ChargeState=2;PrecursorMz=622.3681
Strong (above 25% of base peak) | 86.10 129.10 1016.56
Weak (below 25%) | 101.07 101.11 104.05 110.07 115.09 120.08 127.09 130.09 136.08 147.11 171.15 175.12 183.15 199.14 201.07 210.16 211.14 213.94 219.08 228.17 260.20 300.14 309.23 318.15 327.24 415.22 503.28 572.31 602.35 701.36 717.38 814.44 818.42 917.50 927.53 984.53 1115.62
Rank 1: KVVVTDVGADLK
Match probability: 0.99
Elemental formula: C55H98N14O18
Precursor mass error: +2.6 ppm
Matched intensity: 65%
Bonds covered: 9 of 11
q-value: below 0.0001
Taxon: Dreissena polymorpha
Residues the ladder does not order: G8-D10
Peak assignments: 86.10: immonium L/I | 101.11: a1 | 129.10: y1-H2O | 130.09: y1-NH3 | 147.11: y1 | 171.15: int(VV-CO) | 199.14: int(VV) | 210.16: b2-H2O | 211.14: b2-NH3 | 228.17: b2 | 260.20: y2 | 309.23: b3-H2O | 327.24: b3 | 415.22: int(VVTD) | 503.28: y5 | 602.35: y6 | 717.38: y7 | 818.42: y8 | 917.50: y9 | 984.53: b10 | 1016.56: y10 | 1115.62: y11

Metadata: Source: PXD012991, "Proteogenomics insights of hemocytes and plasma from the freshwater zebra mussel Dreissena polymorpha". The biological source of the sample is Dreissena polymorpha. Enzymatic digestion was performed using trypsin. The mass spectrometer used for acquisition was Q Exactive.